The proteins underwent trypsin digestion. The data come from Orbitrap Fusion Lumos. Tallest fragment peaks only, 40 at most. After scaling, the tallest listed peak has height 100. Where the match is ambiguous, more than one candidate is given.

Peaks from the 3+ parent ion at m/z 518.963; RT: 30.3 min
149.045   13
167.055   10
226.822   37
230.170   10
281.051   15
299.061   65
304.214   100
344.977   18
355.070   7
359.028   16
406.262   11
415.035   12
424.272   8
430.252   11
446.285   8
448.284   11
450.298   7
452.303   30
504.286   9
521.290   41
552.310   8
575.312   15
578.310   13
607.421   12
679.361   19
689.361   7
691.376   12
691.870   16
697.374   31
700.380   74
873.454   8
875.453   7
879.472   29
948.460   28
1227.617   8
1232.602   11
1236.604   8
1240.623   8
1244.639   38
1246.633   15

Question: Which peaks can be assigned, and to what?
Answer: 607.42 (y2), 304.21 (y2++), 575.31 (y8++), 406.26 (b1), 521.29 (b2), 578.31 (b3), 679.36 (b4), 948.46 (b7), 430.25 (y5-NH3++)

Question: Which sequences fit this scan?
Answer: [TMTpro]-TN[Deamidated]GTPGDK[TMTpro]R (0.98)